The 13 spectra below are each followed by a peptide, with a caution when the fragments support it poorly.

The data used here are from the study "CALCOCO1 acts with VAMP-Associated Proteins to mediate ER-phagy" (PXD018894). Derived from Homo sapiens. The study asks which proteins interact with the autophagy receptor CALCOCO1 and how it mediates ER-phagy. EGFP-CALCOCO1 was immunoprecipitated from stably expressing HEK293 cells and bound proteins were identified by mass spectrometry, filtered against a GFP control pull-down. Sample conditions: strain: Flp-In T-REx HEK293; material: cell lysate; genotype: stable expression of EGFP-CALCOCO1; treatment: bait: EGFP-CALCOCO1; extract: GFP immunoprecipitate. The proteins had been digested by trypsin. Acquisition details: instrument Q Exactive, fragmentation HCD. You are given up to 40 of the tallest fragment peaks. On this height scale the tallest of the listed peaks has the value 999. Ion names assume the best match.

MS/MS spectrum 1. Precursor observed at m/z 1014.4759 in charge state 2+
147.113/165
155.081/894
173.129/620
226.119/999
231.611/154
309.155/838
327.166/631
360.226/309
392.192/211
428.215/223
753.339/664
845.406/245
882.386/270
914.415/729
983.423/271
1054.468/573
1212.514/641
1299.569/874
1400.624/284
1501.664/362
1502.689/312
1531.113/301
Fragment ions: y1+ +K = 147.11 | y3+ +NV = 360.23 | y6+ +TM(+31.99)E = 753.34 | y7+ +E = 882.39 | y8+ +T = 983.42 | y9+ +A = 1054.47 | y12+ +SSA = 1299.57 | y13+ +T = 1400.62 | y14+ +T = 1501.66 | y18++ = 914.42 | a2+ = 173.13 | int(PG) = 155.08 | int(PGA) = 226.12 | int(PGAT) = 327.17 | int(PGATT) = 428.22
Best match: TVPGATTTSSAATETM(+31.99)ENVK (85%) / another sequence or form (15%)
Measured neutral mass: 2026.937 Da

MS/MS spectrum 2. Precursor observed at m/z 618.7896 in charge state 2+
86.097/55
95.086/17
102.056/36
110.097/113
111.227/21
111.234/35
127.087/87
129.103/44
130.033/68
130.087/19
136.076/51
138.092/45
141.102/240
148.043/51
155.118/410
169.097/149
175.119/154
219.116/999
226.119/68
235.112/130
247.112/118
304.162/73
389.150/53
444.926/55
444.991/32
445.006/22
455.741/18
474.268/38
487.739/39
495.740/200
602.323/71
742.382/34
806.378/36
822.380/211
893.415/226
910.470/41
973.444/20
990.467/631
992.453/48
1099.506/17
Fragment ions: y1+ +R = 175.12 | y2+ +E = 304.16 | y4+ +GL = 474.27 | y6+ +GA = 602.32 | y8+ +GM(+31.99) = 822.38 | y9+ +A = 893.42 | y10+ +P = 990.47 | y10++ = 495.74 | b2+ +M(+15.99)V = 247.11 | y10-NH3+ = 973.44 | a2+ = 219.12 | int(PA-CO) = 141.10 | int(PA) = 169.10 | int(PAG) = 226.12 | int(PAGM(+31.99)) = 389.15 | imm(L/I) = 86.10 | imm(E) = 102.06
Best match: M(+15.99)VPAGM(+31.99)GAGLER (90%)
Measured neutral mass: 1235.565 Da

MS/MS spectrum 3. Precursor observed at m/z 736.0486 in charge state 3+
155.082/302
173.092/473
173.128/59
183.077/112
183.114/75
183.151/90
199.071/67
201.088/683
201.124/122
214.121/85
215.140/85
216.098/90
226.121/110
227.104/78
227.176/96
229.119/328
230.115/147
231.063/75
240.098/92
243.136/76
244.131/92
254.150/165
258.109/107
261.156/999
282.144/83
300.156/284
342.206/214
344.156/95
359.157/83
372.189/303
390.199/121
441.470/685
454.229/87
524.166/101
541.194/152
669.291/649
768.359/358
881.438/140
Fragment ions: y2+ +NK = 261.16 | y3+ +E = 390.20 | y4+ +C(+47.98) = 541.19 | y5+ +K = 669.29 | y6+ +V = 768.36 | y7+ +L = 881.44 | b2+ +EA = 201.09 | b3+ +V = 300.16 | y2-NH3+ = 244.13 | y3-H2O+ = 372.19 | y4-NH3+ = 524.17 | b2-H2O+ = 183.08 | b3-H2O+ = 282.14 | a2+ = 173.09 | int(LD-CO) = 201.12 | int(VN) = 214.12 | int(EL-CO) = 215.14 | int(NT) = 216.10 | int(LL) = 227.18 | int(LD) = 229.12 | int(TQ) = 230.12 | int(QE-H2O) = 240.10 | int(EL) = 243.14 | int(QE) = 258.11 | int(LLD) = 342.21 | int(NTQ) = 344.16 | int(TQE) = 359.16
Best match: EAVVNTQELLDLLVKC(+47.98)ENK (40%) / another sequence or form (60%)
Measured neutral mass: 2205.124 Da

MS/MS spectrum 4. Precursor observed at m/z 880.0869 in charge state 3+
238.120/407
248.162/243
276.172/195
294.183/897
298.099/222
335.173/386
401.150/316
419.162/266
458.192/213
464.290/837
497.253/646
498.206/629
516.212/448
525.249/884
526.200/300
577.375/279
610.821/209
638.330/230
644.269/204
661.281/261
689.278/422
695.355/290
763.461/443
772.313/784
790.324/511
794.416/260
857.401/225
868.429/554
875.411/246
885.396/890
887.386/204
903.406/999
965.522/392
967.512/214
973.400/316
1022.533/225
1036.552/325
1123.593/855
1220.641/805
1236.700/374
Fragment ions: y2+ +FK = 294.18 | y4+ +GI = 464.29 | y5+ +I = 577.38 | y6+ +W = 763.46 | y8+ +SD = 965.52 | y9+ +A = 1036.55 | y10+ +S = 1123.59 | y11+ +P = 1220.64 | y11++ = 610.82 | y16++ = 868.43 | b5+ = 689.28 | b6+ +T = 790.32 | b7+ +L = 903.41 | y2-H2O+ = 276.17 | b6-H2O+ = 772.31 | b7-H2O+ = 885.40 | a5+ = 661.28 | a7+ = 875.41 | int(C(+57.02)H) = 298.10 | int(PGTM(+31.99)) = 419.16 | int(PSASD) = 458.19 | int(PPGTM(+31.99)) = 516.21 | int(PSASDW) = 644.27
Best match: VEC(+57.02)HYTLPPGTM(+31.99)PSASDWIGIFK (85%) / another sequence or form (15%)
Measured neutral mass: 2637.239 Da

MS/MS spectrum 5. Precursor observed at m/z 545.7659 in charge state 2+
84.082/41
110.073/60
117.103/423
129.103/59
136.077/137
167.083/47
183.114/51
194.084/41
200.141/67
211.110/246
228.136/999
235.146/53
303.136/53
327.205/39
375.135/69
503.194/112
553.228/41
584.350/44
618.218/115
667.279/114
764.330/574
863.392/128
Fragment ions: y4+ = 553.23 | y5+ +N = 667.28 | y6+ +P = 764.33 | y7+ +V = 863.39 | b2+ +VQ = 228.14 | b3+ +V = 327.21 | y1-H2O+ = 129.10 | b2-NH3+ = 211.11 | a2+ = 200.14 | int(PNM(+31.99)) = 375.14 | int(PNM(+31.99)Q) = 503.19 | imm(K-NH3) = 84.08
Best match: VQVPNM(+31.99)QDK (85%) / another sequence or form (15%)
Measured neutral mass: 1089.517 Da

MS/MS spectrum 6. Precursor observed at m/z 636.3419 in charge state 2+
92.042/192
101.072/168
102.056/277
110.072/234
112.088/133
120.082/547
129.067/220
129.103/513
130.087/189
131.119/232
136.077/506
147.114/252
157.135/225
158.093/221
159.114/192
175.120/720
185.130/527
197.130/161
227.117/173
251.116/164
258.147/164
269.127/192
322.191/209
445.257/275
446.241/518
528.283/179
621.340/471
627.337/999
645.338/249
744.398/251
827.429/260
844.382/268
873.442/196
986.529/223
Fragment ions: y1+ +R = 175.12 | y4+ +VNG = 445.26 | y6+ +AE = 645.34 | y7+ +V = 744.40 | y8+ +E = 873.44 | y9+ +L = 986.53 | b4+ = 528.28 | b5+ +V = 627.34 | b7+ +AE = 827.43 | y1-NH3+ = 158.09 | b2-NH3+ = 269.13 | a1+ = 102.06 | imm(R-NH3) = 112.09
Best match: (+42.01)-SRLEVAEVNGR (80%) / another sequence or form (20%)
Measured neutral mass: 1270.669 Da

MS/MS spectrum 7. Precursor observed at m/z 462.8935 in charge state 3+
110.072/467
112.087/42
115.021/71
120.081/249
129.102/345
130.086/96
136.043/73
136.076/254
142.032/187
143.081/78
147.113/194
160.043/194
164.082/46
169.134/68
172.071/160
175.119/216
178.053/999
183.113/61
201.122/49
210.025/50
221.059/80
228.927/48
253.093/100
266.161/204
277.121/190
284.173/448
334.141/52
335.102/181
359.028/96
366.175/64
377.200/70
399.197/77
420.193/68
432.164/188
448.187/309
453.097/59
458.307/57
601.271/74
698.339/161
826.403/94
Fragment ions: y1+ +K = 147.11 | y2+ +H = 284.17 | y3+ +D = 399.20 | y6+ +ADI = 698.34 | y8+ +GA = 826.40 | b2+ +IM(+31.99) = 277.12 | b3+ +G = 334.14 | b4+ +N = 448.19 | y1-H2O+ = 129.10 | y1-NH3+ = 130.09 | y2-H2O+ = 266.16 | b6-NH3+ = 601.27 | a4+ = 420.19 | int(M(+31.99)GN) = 335.10 | int(IDH) = 366.18 | imm(H) = 110.07
Best match: IM(+31.99)GNLGAADIDHK (90%)
Measured neutral mass: 1385.659 Da

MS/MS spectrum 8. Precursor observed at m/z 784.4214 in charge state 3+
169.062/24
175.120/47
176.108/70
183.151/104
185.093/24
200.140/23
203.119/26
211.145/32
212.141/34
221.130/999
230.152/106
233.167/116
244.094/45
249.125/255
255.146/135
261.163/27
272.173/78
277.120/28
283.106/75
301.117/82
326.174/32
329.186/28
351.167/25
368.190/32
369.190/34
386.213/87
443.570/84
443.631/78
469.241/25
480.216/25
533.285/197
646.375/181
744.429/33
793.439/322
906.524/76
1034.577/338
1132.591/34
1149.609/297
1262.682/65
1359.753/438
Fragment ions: y1+ +R = 175.12 | y2+ +P = 272.17 | y3+ +N = 386.21 | y4+ +F = 533.29 | y5+ +I = 646.38 | y6+ +F = 793.44 | y7+ +I = 906.52 | y9+ +GA = 1034.58 | y10+ +N(+0.98) = 1149.61 | y11+ +I = 1262.68 | y12+ +P = 1359.75 | y13++ +K = 744.43 | b2+ +TF = 249.13 | y2-NH3+ = 255.15 | y3-NH3+ = 369.19 | y10-NH3+ = 1132.59 | a2+ = 221.13 | int(PI-CO) = 183.15 | int(PI) = 211.15 | int(TK-H2O) = 212.14 | int(TK) = 230.15 | int(IF-CO) = 233.17 | int(N(+0.98)GA) = 244.09 | int(IF) = 261.16 | int(FE) = 277.12 | int(EGN-H2O) = 283.11 | int(EGN) = 301.12 | int(PIN(+0.98)) = 326.17 | int(NLT) = 329.19
Best match: TFEGNLTTKPIN(+0.98)GAIFIFNPR (99%)
Measured neutral mass: 2350.242 Da

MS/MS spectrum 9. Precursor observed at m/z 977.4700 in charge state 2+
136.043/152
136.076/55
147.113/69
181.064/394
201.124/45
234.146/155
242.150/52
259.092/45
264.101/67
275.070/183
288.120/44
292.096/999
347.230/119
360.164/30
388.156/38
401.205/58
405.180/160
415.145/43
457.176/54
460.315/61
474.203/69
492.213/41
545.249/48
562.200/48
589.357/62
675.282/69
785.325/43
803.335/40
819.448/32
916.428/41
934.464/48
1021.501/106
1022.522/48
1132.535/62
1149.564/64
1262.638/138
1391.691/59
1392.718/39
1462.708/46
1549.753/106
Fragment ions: y1+ +K = 147.11 | y2+ +S = 234.15 | y3+ +L = 347.23 | y4+ +I = 460.32 | y5+ +E = 589.36 | y7+ +TE = 819.45 | y8+ +D = 934.46 | y9+ +S = 1021.50 | y10+ +Q = 1149.56 | y11+ +L = 1262.64 | y12+ +E = 1391.69 | y14+ +SA = 1549.75 | b2+ +M(+31.99)Q = 292.10 | b3+ +L = 405.18 | b4+ +S = 492.21 | y10-NH3+ = 1132.54 | b2-NH3+ = 275.07 | b3-NH3+ = 388.16 | b4-H2O+ = 474.20 | a1+ = 136.04 | a2+ = 264.10 | int(LS) = 201.12 | int(QL) = 242.15 | int(EE) = 259.09 | int(SAE) = 288.12 | int(LSAE) = 401.21
Best match: M(+31.99)QLSAELQSDTEEILSK (85%) / another sequence or form (15%)
Measured neutral mass: 1952.925 Da

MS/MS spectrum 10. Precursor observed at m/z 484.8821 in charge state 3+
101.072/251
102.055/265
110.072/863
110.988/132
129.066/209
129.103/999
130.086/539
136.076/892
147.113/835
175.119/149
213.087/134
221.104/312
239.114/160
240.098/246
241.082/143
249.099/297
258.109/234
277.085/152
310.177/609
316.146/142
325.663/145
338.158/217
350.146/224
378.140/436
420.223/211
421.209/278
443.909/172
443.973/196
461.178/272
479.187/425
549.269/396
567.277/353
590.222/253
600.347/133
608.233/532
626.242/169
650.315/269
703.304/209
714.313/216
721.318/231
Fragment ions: y1+ +K = 147.11 | y2+ +Y = 310.18 | y4+ +EQ = 567.28 | y5+ +M(+15.99) = 714.31 | b5+ = 626.24 | y1-H2O+ = 129.10 | y1-NH3+ = 130.09 | y3-H2O+ = 420.22 | y3-NH3+ = 421.21 | y4-H2O+ = 549.27 | y5-CH4SO+ = 650.32 | b2-H2O+ = 241.08 | b3-H2O+ = 378.14 | b4-H2O+ = 479.19 | b4-H2O++ = 240.10 | b5-H2O+ = 608.23 | b6-H2O+ = 721.32 | a1+ = 102.06 | int(HT-H2O) = 221.10 | int(HT) = 239.11 | int(EQ) = 258.11 | int(M(+15.99)E) = 277.09 | imm(Q) = 101.07 | imm(H) = 110.07 | imm(Y) = 136.08
Best match: Q(+0.98)EHTELM(+15.99)EQYK (80%) / another sequence or form (20%)
Measured neutral mass: 1451.624 Da

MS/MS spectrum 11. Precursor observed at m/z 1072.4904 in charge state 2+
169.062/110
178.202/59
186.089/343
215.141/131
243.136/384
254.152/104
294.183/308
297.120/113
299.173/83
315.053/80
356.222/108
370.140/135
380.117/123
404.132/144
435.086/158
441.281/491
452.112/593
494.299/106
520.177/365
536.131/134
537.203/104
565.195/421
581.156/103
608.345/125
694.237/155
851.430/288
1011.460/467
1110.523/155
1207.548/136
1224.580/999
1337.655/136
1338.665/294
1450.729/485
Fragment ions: y2+ +FK = 294.18 | y4+ +SL = 494.30 | y5+ +N = 608.35 | y7+ +NE = 851.43 | y8+ +C(+57.02) = 1011.46 | y9+ +V = 1110.52 | y10+ +N = 1224.58 | y11+ +I = 1337.66 | y12+ +L = 1450.73 | b2+ +GQ = 186.09 | b4+ +C(+47.98)D = 452.11 | b5+ +L = 565.20 | b6+ +E = 694.24 | y10-NH3+ = 1207.55 | b2-NH3+ = 169.06 | b4-NH3+ = 435.09 | a5+ = 537.20 | int(LE-CO) = 215.14 | int(LE) = 243.14 | int(LEL) = 356.22
Best match: GQC(+47.98)DLELINVC(+57.02)NENSLFK (90%)
Measured neutral mass: 2142.966 Da

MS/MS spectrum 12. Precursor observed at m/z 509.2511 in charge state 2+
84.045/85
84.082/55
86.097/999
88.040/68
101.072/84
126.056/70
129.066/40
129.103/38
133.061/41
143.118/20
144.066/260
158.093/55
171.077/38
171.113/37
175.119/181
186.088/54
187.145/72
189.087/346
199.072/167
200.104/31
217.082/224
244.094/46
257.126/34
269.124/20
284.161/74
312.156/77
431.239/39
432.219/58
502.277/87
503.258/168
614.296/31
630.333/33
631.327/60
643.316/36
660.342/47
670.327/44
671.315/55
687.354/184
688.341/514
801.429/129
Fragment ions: y1+ +R = 175.12 | y3+ +QQ(+0.98) = 432.22 | y4+ +A = 503.26 | y5+ +Q = 631.33 | y6+ +G = 688.34 | y7+ +L = 801.43 | b2+ +DT = 217.08 | y1-NH3+ = 158.09 | y5-NH3+ = 614.30 | y6-NH3+ = 671.32 | b2-H2O+ = 199.07 | b3-H2O+ = 312.16 | a1+ = 88.04 | a2+ = 189.09 | int(LG-CO) = 143.12 | int(LG) = 171.11 | int(GQ) = 186.09 | int(QA) = 200.10 | int(GQA) = 257.13 | imm(Q-NH3) = 84.05 | imm(L/I) = 86.10 | imm(Q) = 101.07
Best match: DTLGQAQQ(+0.98)R (55%) / DTLGQAQ(+0.98)QR (40%)
These differ only in where the modification sits.
Measured neutral mass: 1016.488 Da

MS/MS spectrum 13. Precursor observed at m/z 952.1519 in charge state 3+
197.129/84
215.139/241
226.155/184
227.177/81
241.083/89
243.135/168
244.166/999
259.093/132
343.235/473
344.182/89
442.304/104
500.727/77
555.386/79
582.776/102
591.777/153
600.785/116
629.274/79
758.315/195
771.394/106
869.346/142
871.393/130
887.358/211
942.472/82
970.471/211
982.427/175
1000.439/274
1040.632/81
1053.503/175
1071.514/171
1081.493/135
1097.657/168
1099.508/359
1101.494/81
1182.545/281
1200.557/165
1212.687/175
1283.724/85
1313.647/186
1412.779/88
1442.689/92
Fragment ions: y2+ +PK = 244.17 | y3+ +V = 343.24 | y4+ +V = 442.30 | y5+ +L = 555.39 | y10+ = 1040.63 | y11+ +G = 1097.66 | y12+ +D = 1212.69 | y13+ +A = 1283.72 | y14+ +E = 1412.78 | b6+ = 758.32 | b7+ +E = 887.36 | b8+ +L = 1000.44 | b8++ = 500.73 | b9+ +V = 1099.51 | b10+ +T = 1200.56 | b10++ = 600.79 | b11+ +L = 1313.65 | b12+ +E = 1442.69 | y2-H2O+ = 226.16 | b7-H2O+ = 869.35 | b8-H2O+ = 982.43 | b9-H2O+ = 1081.49 | b10-H2O+ = 1182.55 | b10-H2O++ = 591.78 | a9+ = 1071.51 | int(VP) = 197.13 | int(TL) = 215.14 | int(IL) = 227.18 | int(EE-H2O) = 241.08 | int(EL) = 243.14 | int(EE) = 259.09 | int(TLE) = 344.18 | int(PRPM(+31.99)D) = 629.27
Best match: EPRPM(+31.99)DELVTLEEADGGSDILLVVPK (70%) / another sequence or form (30%)
Measured neutral mass: 2853.434 Da